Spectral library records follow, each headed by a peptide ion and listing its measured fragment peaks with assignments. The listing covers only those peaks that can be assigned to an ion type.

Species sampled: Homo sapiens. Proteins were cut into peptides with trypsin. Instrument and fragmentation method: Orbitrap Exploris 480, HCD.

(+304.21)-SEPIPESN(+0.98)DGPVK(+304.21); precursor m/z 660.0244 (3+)
155.081 12 internal GP
169.133 12 internal PV-CO
197.128 3 internal PV
199.107 28 internal EP-CO
203.066 3 internal SN(+0.98)
227.102 41 internal EP
231.061 3 internal N(+0.98)D
296.124 3 internal PES-H2O
305.214 18 cleaved tag
314.134 14 internal PES
318.093 6 internal SN(+0.98)D
324.224 12 y3++
352.734 5 y4++
392.246 21 b1
429.160 8 internal PESN(+0.98)
451.319 97 y1
493.293 10 a2
502.272 3 y7-H2O++
503.277 4 b2-H2O
511.277 5 y7++
521.288 82 b2
544.187 11 internal PESN(+0.98)D
550.387 19 y2
600.330 4 b3-H2O
601.209 5 internal PESN(+0.98)DG
615.319 12 y9-H2O++
618.341 44 b3
624.324 13 y9++
647.440 26 y3
703.429 58 a4
704.464 49 y4
713.415 4 b4-H2O
731.424 100 b4
801.478 3 y5-H2O
819.488 16 y5
934.514 14 y6
957.521 8 b6
1003.536 5 y7-H2O
1021.549 15 y7
1132.578 3 y8-H2O
1247.642 6 y9
1274.604 3 b9
Reliability: 99%

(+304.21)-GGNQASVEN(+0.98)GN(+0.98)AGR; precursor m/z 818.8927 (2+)
112.087 3 imm(R-NH3)
157.108 2 y1-H2O
158.092 5 y1-NH3
175.119 15 y1
215.113 3 y2-NH3
232.140 4 y2
286.151 3 y3-NH3
303.177 71 y3
305.214 3 cleaved tag
362.236 5 b1
401.177 3 y4-NH3
418.204 2 y4
419.257 3 b2
458.199 5 y5-NH3
475.225 100 y5
533.299 6 b3
573.225 4 y6-NH3
590.252 29 y6
633.362 4 a4
661.359 12 b4
704.400 3 a5
719.294 4 y7
732.394 14 b5
809.890 5 p-H2O++
810.382 6 p-NH3++
890.501 2 a7
900.484 4 b7-H2O
905.394 6 y9
918.494 9 b7
976.432 3 y10
1019.545 2 a8
1047.537 12 b8
1162.564 19 b9
1218.534 3 y12
1275.554 3 y13
1334.618 7 b11
Reliability: 99%

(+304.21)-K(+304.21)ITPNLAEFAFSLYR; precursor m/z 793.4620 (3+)
120.081 100 imm(F)
136.075 40 imm(Y)
158.092 10 y1-NH3
175.119 38 y1
305.214 59 cleaved tag
369.262 13 b1++
425.804 18 b2++
476.328 28 b3++
538.299 9 y4
581.874 22 b5++
638.417 11 b6++
673.934 11 b7++
738.459 24 b8++
756.403 13 y6
903.469 26 y7
1032.514 19 y8
1103.557 20 y9
1216.641 9 y10
1427.729 58 y12
1528.781 17 y13
1641.866 14 y14
Reliability: 99%

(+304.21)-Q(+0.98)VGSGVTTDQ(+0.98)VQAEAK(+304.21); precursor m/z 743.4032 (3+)
185.091 10 internal TT-H2O
200.103 6 internal QA
203.102 4 internal TT
217.081 11 internal TD
228.134 7 internal VQ
245.076 14 internal DQ(+0.98)
300.118 11 internal TTD-H2O
305.214 19 cleaved tag
318.129 14 internal TTD
329.145 4 internal QAE
346.124 12 internal TDQ(+0.98)
416.746 12 y5-H2O++
417.237 14 y5-NH3++
434.256 17 b1
447.171 8 internal TTDQ(+0.98)
451.319 56 y1
522.356 60 y2
533.324 16 b2
590.346 10 b3
633.387 9 y3-H2O
651.398 50 y3
677.378 12 b4
722.435 54 y4
734.399 59 b5
805.471 12 a6
815.456 5 b6-H2O
832.475 14 y5-H2O
833.466 100 b6
850.493 21 y5
916.506 8 b7-H2O
934.515 29 b7
949.556 6 y6
1035.560 10 b8
1150.585 19 b9
1251.639 5 a10
1279.632 28 b10
1378.697 7 b11
Reliability: 95%

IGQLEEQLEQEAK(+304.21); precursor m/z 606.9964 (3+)
171.112 6 b2
186.087 13 internal GQ
215.139 8 internal LE-CO
225.123 6 internal LE-H2O
230.113 7 internal EQ-CO
240.097 30 internal EQ-H2O
242.149 7 internal QL
243.133 17 internal LE
258.108 23 internal EQ
261.682 6 y2++
299.171 40 b3
305.214 18 cleaved tag
353.181 7 internal QLE-H2O
354.165 6 internal LEE-H2O
369.140 12 internal EEQ-H2O
371.192 8 internal QLE
372.175 6 internal LEE
381.227 11 y4-H2O++
384.260 5 a4
387.150 11 internal EEQ
412.254 8 b4
428.213 6 internal GQLE
451.319 100 y1
500.234 9 internal QLEE
522.356 80 y2
541.297 7 b5
633.387 10 y3-H2O
651.398 33 y3
670.339 8 b6
762.430 14 y4-NH3
779.456 11 y4
798.397 18 b7
908.498 5 y5
911.481 6 b8
Reliability: 99%